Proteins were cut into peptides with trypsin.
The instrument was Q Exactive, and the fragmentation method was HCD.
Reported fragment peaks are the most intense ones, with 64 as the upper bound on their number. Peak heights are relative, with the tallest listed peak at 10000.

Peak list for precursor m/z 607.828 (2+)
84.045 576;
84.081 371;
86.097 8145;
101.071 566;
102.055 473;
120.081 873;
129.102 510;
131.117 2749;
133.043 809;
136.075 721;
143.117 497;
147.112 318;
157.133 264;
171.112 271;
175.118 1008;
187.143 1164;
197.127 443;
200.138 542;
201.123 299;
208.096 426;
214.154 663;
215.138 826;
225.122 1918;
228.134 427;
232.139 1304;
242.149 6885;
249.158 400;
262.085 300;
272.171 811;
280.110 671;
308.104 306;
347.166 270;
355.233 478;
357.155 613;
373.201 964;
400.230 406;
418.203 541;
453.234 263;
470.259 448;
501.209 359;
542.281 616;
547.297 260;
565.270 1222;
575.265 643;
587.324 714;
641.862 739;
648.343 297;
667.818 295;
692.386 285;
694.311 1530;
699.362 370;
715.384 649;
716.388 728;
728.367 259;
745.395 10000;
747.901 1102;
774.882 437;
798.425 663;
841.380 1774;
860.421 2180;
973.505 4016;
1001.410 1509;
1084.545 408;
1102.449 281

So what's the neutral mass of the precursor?
The expression (m/z − 1.00728) × 2 evaluates to 1213.641 Da.

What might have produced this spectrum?
LQLDPTFQPR, 99%

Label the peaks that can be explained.
ion	m/z
Imm-Q-NH3	84.045
Imm-L/I	86.097
Imm-Q	101.071
Imm-F	120.081
y(1)	175.118
a(2)	214.154
b(2)-NH3	225.122
b(2)	242.149
y(2)	272.171
b(3)	355.233
y(6) 2+	373.201
y(3)	400.230
b(4)-NH3	453.234
b(4)	470.259
y(9)-H2O 2+	542.281
y(4)	547.297
y(5)	648.343
y(6)-NH3	728.367
y(6)	745.395
y(7)	860.421
y(8)	973.505
y(9)-NH3	1084.545